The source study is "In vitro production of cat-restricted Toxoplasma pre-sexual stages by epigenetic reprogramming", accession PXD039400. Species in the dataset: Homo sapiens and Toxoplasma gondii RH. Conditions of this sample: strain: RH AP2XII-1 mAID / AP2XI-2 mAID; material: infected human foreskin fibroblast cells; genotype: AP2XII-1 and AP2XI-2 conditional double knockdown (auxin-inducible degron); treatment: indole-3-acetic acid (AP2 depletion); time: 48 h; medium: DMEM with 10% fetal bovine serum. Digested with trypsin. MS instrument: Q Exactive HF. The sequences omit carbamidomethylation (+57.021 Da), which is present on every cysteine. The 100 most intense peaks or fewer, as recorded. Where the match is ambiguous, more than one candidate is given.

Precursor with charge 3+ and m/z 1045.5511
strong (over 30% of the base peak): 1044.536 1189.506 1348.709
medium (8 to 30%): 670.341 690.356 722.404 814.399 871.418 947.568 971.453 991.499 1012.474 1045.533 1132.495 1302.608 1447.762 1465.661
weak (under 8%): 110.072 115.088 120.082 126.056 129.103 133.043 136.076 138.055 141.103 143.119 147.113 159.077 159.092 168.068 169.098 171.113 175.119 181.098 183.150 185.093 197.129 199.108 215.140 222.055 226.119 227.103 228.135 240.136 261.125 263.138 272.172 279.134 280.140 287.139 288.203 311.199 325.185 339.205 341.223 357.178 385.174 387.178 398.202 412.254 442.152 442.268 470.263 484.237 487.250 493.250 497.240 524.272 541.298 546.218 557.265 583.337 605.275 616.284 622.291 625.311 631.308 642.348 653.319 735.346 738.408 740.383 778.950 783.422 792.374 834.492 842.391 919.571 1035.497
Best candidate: LRIPPEQIPSSPQIIYLGCTGPTEGEGPK (0.90)
PTMs: only the fixed ones; Calculated mass: 3133.6118 Da; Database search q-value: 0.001; Precursor neutral mass: 3133.631 Da; Residues the ladder does not order: L1-Q7, P9-Q13, C19-T20, P22-T23, G25-P28
Interpreted peaks: 129.10: y1-H2O; 133.04: imm C(cam); 136.08: imm Y; 143.12: LG-CO internal; 147.11: y1; 159.08: TG internal; 171.11: LG internal; 181.10: PT-H2O internal; 185.09: PS internal; 199.11: PT internal; 226.12: PQ internal; 227.10: PE internal; 339.21: QIP internal; 357.18: TGPT internal; 385.17: GPTE internal; 487.25: y5; 497.24: PSSPQ internal; 616.28: y6; 722.40: b13++; 778.95: b14++; 814.40: y8; 834.49: b7; 871.42: y9; 919.57: a8; 947.57: b8; 1132.50: y11; 1189.51: y12; 1302.61: y13; 1465.66: y14